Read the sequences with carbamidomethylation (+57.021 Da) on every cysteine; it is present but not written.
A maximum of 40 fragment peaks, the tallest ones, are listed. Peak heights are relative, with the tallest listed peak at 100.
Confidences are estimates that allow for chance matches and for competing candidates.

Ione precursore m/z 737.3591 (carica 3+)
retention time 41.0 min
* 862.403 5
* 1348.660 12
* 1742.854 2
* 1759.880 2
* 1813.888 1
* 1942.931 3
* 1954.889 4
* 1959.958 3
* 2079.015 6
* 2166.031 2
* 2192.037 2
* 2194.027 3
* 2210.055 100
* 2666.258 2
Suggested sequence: VRAQYEDIANRSRAEAETM
Estimated confidence: low
Also possible: -
Measured neutral mass: 2209.055 Da
Interpreted peaks:
* 862.403 5 b7
* 1348.660 12 y12
* 1742.854 2 b15-NH3
* 1759.880 2 b15
* 1813.888 1 b16-NH3
* 1942.931 3 b17-NH3
* 1954.889 4 y17
* 1959.958 3 b17
* 2079.015 6 ?
* 2166.031 2 ?
* 2192.037 2 ?
* 2194.027 3 ?
* 2210.055 100 p
* 2666.258 2 ?

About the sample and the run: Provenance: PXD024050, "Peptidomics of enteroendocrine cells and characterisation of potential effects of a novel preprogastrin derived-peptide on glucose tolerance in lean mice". Sample source (organism): Mus musculus. Take into account that no protease digestion was applied to these peptides. For these measurements the instrument was Q Exactive.